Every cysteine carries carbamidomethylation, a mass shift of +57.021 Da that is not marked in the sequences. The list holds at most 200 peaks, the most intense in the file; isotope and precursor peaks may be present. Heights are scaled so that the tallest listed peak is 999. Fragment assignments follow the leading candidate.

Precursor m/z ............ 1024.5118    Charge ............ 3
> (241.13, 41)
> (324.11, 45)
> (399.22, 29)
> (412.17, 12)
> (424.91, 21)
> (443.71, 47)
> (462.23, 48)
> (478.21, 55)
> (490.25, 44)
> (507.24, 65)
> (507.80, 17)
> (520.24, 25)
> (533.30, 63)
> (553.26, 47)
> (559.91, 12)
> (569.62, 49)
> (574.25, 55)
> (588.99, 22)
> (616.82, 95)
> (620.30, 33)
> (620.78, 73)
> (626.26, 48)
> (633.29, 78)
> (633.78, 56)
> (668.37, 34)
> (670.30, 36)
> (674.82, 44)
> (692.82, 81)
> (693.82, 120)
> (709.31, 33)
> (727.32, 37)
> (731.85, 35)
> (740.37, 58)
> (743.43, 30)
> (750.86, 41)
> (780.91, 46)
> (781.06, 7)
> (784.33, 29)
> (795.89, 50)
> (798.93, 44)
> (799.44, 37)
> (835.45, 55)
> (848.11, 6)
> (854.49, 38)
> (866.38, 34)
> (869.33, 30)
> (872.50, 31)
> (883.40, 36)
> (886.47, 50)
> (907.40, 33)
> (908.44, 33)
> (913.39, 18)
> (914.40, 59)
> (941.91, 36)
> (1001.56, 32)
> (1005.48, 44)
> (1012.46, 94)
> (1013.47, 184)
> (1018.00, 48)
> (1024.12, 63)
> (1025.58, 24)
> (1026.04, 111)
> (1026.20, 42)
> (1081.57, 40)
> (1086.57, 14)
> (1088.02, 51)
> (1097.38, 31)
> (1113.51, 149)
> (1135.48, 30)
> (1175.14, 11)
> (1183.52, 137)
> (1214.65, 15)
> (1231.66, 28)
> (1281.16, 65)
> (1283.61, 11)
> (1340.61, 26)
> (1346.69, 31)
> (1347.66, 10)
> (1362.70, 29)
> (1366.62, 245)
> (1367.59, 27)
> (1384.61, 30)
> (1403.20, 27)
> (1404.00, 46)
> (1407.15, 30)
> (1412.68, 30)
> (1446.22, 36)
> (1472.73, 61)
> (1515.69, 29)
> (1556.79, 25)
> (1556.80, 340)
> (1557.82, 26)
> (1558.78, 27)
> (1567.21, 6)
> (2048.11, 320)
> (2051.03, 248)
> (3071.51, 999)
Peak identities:
872.50,y7
1001.56,y8 +E
1556.80,y13
835.45,y14(2+) +I
626.26,b5
727.32,b6 +T
913.39,b7 +W
1012.46,b8 +V
1113.51,b9 +T
854.49,y7-H2O
1214.65,y21-H2O(2+)
709.31,b6-H2O
1183.52,b10-NH3
1384.61,b12-H2O
692.82,b12-H2O(2+)
3071.51,precursor
Best candidate: HLCTNTWVTSTTIPIDTEEERPVMLK - highly likely
PTMs: only the fixed ones; Chemical formula: C133H215N35O44S2; Error: +1.0 ppm; Intensity explained: 35%; Cleavages seen: 9 of 25; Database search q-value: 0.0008; From protein: Inositol 1,4,5-trisphosphate-gated calcium channel ITPR2 (Itpr2, Q9Z329); Protein positions: 391-416; Taxon: Mus musculus; Precursor neutral mass: 3070.514 Da; Stretches of unproven order: H1-N5, S10-T12, P14-E18, E20-K26

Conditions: In terms of species, the sample is from Mus musculus. Recorded for this sample: material: sperm from caudal epididymis; time: 8 weeks old; multiplexed genotypes: Tmem232 knockout and wild type. Cleaved with trypsin. The experiment used timsTOF Pro as its mass spectrometer. The peak lists were processed by MaxQuant, which moves fragments of known charge to their 1+ m/z.